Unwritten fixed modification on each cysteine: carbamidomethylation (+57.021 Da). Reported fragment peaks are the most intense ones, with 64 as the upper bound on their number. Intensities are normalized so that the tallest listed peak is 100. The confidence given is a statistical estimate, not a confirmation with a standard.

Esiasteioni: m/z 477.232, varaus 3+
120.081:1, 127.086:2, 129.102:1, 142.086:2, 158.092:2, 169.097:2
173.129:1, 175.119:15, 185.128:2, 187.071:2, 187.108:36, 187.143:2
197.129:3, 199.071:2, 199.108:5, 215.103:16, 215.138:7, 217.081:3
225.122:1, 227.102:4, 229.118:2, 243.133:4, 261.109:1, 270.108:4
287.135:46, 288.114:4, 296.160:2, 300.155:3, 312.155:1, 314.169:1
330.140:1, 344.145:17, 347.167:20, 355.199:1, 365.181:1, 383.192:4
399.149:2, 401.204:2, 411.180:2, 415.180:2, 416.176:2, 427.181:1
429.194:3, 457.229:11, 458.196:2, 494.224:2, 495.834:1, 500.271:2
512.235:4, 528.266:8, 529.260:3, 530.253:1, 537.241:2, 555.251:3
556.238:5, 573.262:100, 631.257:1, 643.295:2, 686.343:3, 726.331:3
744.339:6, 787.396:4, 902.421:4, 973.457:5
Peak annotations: y(1) +R (175.119) | y(3) +GD (347.167) | y(5) +PE (573.262) | y(5)^2 (287.135) | y(6) +L (686.343) | y(7) +T (787.396) | y(8) +D (902.421) | y(9) +A (973.457) | b(2) +DV (215.103) | b(3) +E (344.145) | b(4) +L (457.229) | b(5) +A (528.266) | b(6) +D (643.295) | b(7) +T (744.339) | y(1)-17 (158.092) | y(3)-17 (330.140) | y(4)-18 (458.196) | y(5)-18 (555.251) | y(5)-17 (556.238) | b(7)-18 (726.331) | a(2) (187.108) | a(5) (500.271) | int(LA) (185.128) | int(AD) (187.071) | int(TL-28) (187.143) | int(TL-18) (197.129) | int(DT-18) (199.071) | int(PE-28) (199.108) | int(TL) (215.138) | int(DT) (217.081) | int(EL-18) (225.122) | int(PE) (227.102) | int(VE) (229.118) | int(EL) (243.133) | int(ELA-18) (296.160) | int(LAD) (300.155) | int(ELA) (314.169) | int(PEGD) (399.149) | int(LADT) (401.204) | int(ELAD) (429.194)
Assignment: DVELADTLPEGDR
Assignment confidence: 99%
Elemental formula: C59H96N16O25; Calculated monoisotopic mass: 1428.6733 Da; Explained intensity: 88%; From protein: Trehalase (TREH, O43280); Position in protein: 293-305

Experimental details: organism=Homo sapiens. Peptides were generated by digestion with trypsin. Dissociation method: HCD.